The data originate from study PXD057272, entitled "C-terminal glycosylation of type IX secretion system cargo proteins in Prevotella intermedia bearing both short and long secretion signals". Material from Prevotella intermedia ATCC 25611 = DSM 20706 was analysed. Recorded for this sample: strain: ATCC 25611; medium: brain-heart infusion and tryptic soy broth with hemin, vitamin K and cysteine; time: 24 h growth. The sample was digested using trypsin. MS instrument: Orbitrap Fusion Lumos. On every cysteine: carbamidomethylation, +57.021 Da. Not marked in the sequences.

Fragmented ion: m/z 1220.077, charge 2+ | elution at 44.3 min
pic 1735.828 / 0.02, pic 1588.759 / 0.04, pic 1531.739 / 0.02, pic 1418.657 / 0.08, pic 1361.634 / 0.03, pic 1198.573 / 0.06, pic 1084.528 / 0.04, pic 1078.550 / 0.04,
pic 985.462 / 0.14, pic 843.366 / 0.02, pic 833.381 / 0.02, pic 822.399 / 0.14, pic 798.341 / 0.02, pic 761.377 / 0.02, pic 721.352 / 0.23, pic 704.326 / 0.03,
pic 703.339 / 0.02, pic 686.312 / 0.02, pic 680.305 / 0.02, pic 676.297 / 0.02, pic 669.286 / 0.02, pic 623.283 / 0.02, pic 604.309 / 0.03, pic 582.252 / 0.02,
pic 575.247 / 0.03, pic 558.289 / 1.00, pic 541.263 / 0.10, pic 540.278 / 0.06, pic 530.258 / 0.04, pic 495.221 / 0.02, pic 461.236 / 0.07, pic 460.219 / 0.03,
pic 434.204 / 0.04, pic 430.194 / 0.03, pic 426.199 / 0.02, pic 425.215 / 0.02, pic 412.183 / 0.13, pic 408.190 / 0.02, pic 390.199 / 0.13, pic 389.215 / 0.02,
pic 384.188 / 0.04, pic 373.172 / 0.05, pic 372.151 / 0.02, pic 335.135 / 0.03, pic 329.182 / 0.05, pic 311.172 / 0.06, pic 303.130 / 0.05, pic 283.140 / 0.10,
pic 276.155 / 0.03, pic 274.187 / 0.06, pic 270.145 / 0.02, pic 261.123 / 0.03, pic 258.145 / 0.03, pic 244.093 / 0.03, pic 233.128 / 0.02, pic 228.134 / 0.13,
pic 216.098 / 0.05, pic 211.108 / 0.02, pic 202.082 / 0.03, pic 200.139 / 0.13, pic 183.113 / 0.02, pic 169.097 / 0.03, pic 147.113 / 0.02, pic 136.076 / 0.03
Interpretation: NLTNSSSFGLGYNVYTYPANEK (confident, 99%)
Formula: C109H159N27O37; Bond coverage: 18 of 21; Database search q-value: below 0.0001; Order not shown by the fragments: N1-L2, N4-S5
Labelled peaks: 136.076 -> Y immonium, 147.113 -> y1, 169.097 -> int. PA, 200.139 -> a2, 202.082 -> int. NS, 211.108 -> b2-NH3, 216.098 -> int. TN, 228.134 -> b2, 233.128 -> int. YP-CO, 244.093 -> int. NE, 258.145 -> y2-H2O, 261.123 -> int. YP, 276.155 -> y2, 283.140 -> int. PAN, 303.130 -> int. TNS, 311.172 -> b3-H2O, 329.182 -> b3, 335.135 -> int. GYN, 373.172 -> y3-NH3, 390.199 -> y3, 412.183 -> int. PANE, 425.215 -> b4-H2O, 426.199 -> b4-NH3, 434.204 -> int. GYNV, 461.236 -> y4, 530.258 -> b5, 540.278 -> y5-H2O, 541.263 -> y5-NH3, 558.289 -> y5, 686.312 -> b7-H2O, 703.339 -> y6-H2O, 704.326 -> b7, 721.352 -> y6, 822.399 -> y7, 833.381 -> b8-H2O, 985.462 -> y8, 1084.528 -> y9, 1198.573 -> y10, 1361.634 -> y11, 1418.657 -> y12, 1531.739 -> y13, 1588.759 -> y14, 1735.828 -> y15